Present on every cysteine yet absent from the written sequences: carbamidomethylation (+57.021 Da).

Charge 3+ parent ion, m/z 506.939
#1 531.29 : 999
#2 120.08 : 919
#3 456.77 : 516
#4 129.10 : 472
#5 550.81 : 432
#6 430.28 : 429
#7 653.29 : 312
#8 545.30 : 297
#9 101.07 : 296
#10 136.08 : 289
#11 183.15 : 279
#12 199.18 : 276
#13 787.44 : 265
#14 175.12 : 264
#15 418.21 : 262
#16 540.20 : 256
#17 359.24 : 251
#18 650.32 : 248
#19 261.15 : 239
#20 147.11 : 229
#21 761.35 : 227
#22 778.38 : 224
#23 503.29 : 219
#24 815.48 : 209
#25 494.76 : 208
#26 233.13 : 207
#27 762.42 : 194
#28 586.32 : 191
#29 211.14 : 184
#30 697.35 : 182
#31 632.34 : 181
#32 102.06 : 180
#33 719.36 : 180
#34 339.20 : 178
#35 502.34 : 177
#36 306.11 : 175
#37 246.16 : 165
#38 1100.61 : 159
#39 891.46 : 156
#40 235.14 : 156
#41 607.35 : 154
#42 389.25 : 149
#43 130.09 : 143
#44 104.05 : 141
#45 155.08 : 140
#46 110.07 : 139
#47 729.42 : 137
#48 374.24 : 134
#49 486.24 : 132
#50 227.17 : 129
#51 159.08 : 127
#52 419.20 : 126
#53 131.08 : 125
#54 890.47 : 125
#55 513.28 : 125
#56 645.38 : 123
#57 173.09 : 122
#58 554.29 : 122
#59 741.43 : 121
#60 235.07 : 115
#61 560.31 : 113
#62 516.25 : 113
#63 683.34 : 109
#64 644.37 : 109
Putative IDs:
#1 KASMIPLQM[Oxidation]ELGGK [very strong, 99%]
Mods: oxidation on M9; Theoretical neutral mass: 1517.7946 Da; Bond coverage: 9 of 13; Measured neutral mass: 1517.795 Da; Order not shown by the fragments: K1-M4
Fragment annotation:
- 101.07: imm(Q)
- 102.06: imm(E)
- 104.05: imm(M)
- 129.10: y1-H2O
- 130.09: y1-NH3
- 131.08: y3(2+)
- 147.11: y1
- 261.15: y3
- 339.20: internal-PLQ
- 374.24: y4
- 418.21: b4
- 486.24: y9-NH3(2+)
- 494.76: y9(2+)
- 503.29: y5
- 513.28: b5-H2O
- 531.29: b5
- 586.32: y6-CH4SO
- 650.32: y6
- 741.43: b7
- 761.35: y7-NH3
- 778.38: y7
- 891.46: y8

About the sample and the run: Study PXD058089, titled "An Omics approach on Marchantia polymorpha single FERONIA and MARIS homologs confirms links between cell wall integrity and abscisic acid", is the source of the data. Derived from Marchantia polymorpha. The sample: run type: fraction series; material: thallus with rhizoids; pooled conditions: Tak-1, Tak-2, Mpfer-1, Mpmri-1; extract: strong cation exchange fractionation; fraction: SCX fraction 8. Digestion of the proteins employed trypsin. Precursors were fragmented using HCD; instrument: Q Exactive Plus.